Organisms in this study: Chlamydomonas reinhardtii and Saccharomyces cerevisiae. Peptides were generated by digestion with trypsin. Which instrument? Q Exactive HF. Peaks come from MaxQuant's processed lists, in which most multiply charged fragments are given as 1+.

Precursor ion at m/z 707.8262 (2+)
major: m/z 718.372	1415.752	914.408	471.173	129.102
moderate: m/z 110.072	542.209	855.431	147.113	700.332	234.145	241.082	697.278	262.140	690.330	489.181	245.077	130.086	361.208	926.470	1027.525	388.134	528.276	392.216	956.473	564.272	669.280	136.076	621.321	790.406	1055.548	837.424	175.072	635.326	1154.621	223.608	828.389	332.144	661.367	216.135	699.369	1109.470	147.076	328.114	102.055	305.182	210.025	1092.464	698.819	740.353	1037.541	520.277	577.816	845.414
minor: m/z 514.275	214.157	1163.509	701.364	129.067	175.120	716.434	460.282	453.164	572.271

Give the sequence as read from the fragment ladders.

The precursor ion at m/z 707.8262 carries charge 2+, so its neutral mass is 1413.638 Da.

In the y series, reading runs from the C-terminus and begins at water plus a proton (19.018):
y1 147.113: +128.095 = K
y2 234.145: +87.032 = S
y3 305.182: +71.037 = A
y4 392.216: +87.034 = S
y5 520.277: +128.061 = Q
y6 621.321: +101.044 = T
y7 718.372: +97.051 = P
y8 855.431: +137.059 = H
y9 926.470: +71.039 = A
y10 1027.525: +101.055 = T
From the last y ion to the whole peptide (MH+): 387.12 = unidentified residues

b ions, from the N-terminus, starting at a proton (1.007):
b 388.134: +387.127 = unidentified residues
b 489.181: +101.047 = T
b 697.278: +208.097 = a mass that would fit A + H

Sequence with mass gaps: [387.127 Da]TAHPTQSASK.

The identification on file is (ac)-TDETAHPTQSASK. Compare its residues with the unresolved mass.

Gap 387.127 -> (ac)-TDE (387.128)
Peptide mass: 1413.637 Da (calculated).

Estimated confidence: high
Labelled peaks: y7 = 718.37, b4-H2O = 471.17, y1-H2O = 129.10, Imm-H = 110.07, b5-H2O = 542.21, y8 = 855.43, y1 = 147.11, y2 = 234.15, b2-H2O = 241.08, b6 = 697.28, b4 = 489.18, int(DE) = 245.08, y1-NH3 = 130.09, y9 = 926.47, y10 = 1027.53, b3 = 388.13, y4 = 392.22, a6 = 669.28, y6 = 621.32, y8-H2O = 837.42, y2-H2O = 216.14, Imm-E = 102.06, y3 = 305.18, b10-H2O = 1092.46, parent-H2O++ = 698.82, y5 = 520.28, int(PTQSAS) = 572.27